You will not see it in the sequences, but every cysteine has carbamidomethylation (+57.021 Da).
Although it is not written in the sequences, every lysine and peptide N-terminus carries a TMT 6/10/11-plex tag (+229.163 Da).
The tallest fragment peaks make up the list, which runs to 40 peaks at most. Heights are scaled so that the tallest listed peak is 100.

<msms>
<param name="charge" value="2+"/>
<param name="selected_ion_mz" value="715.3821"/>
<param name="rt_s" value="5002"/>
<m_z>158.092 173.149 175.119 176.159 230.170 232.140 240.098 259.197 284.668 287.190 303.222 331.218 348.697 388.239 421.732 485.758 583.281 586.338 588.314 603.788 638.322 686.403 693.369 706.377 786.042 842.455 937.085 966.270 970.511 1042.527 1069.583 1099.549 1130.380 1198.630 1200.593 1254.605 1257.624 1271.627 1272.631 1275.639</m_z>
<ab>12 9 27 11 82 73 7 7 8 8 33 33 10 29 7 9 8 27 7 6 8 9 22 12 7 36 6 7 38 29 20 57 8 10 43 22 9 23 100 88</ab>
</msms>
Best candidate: TGPTQQQVEGR, confident
Modifications: only the fixed ones | Molecular formula: C56[13C]4H101N18[15N]O21 | Calculated monoisotopic mass: 1428.7524 Da | Error: -1.9 ppm | Intensity explained: 55% | Backbone bonds with an ion: 8 of 10 | Protein: MAPK regulated corepressor interacting protein 2 (MCRIP2, Q9BUT9) | Taxon: Homo sapiens | Measured neutral mass: 1428.750 Da | Residues whose order the peaks leave open: P3-T4
Peak annotations: 175.119 = y1; 232.140 = y2; 588.314 = y5; 1042.527 = y9; 1099.549 = y10; 331.218 = b1; 388.239 = b2; 586.338 = b4; 842.455 = b6; 970.511 = b7; 1069.583 = b8; 1198.630 = b9; 158.092 = y1-NH3; 303.222 = a1; 706.377 = precursor-H2O++; 583.281 = internal PTQQQ; 230.170 = tag ion

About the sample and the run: Sample: Homo sapiens. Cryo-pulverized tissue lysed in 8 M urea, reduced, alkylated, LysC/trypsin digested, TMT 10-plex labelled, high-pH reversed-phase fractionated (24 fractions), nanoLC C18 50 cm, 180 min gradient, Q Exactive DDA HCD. Experimental condition: material: lung tissue; clinical group: never-smoker lung adenocarcinoma without EGFR or ALK alteration; extract: tryptic peptides, high-pH reversed-phase fraction, global proteome; fraction: 18. Proteins were proteolysed with trypsin. Fragment spectra were generated by HCD and measured on Q Exactive.